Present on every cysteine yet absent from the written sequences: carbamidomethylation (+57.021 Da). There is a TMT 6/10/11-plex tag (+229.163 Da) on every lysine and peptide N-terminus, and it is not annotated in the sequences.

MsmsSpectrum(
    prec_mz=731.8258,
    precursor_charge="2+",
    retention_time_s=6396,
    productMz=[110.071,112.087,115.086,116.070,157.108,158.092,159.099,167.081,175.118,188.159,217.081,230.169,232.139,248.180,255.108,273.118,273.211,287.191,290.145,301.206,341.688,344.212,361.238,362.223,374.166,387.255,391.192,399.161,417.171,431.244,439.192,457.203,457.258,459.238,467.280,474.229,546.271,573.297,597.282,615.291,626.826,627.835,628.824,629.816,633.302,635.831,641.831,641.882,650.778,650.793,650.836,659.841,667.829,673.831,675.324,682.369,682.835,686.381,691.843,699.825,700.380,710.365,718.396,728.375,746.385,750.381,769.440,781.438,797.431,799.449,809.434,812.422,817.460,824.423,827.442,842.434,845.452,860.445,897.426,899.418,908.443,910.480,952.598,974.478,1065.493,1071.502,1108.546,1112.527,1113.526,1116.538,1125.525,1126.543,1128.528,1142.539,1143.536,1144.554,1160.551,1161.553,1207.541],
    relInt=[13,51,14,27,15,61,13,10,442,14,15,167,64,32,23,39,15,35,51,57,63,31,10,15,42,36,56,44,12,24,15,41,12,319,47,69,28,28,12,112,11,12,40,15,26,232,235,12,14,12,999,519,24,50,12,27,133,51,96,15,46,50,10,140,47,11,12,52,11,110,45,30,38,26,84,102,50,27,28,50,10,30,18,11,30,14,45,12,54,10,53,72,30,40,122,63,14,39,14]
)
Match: GGDSS(ph)LVM(ox)TDR 0.95
PTMs: phosphorylation on S5 and oxidation on M8
Molecular formula: C52[13C]4H97N15[15N]O25PS
Theoretical neutral mass: 1461.6374 Da
Mass error: -0.2 ppm
Intensity explained: 32%
Cleavages seen: 8 of 10
Organism: Chlamydomonas reinhardtii
Observed mass: 1461.637 Da
Fragment annotation: 112.087: imm(R-NH3), 157.108: y1-H2O, 158.092: y1-NH3, 175.118: y1, 230.169: whole tag, 273.118: y2-NH3, 287.191: b1, 290.145: y2, 344.212: b2, 374.166: y3-NH3, 391.192: y3, 431.244: a3, 459.238: b3, 474.229: y4-CH4SO, 546.271: b4, 573.297: y5-CH4SO, 615.291: b5-H3PO4, 682.835: prec-H3PO4^2, 686.381: y6-CH4SO, 699.825: prec-CH4SO^2, 728.375: b6-H3PO4, 750.381: y6, 827.442: b7-H3PO4, 974.478: b8-H3PO4

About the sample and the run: The sample was taken from Chlamydomonas reinhardtii. Flagella proteins separated by SDS-PAGE, in-gel trypsin digestion, TMT 6-plex labelling, high-pH reversed-phase fractionation (8 fractions) or Fe-NTA phosphopeptide enrichment; nanoLC C18 on Q Exactive Plus or Orbitrap Fusion. Proteins were digested with trypsin. Fragmented using HCD.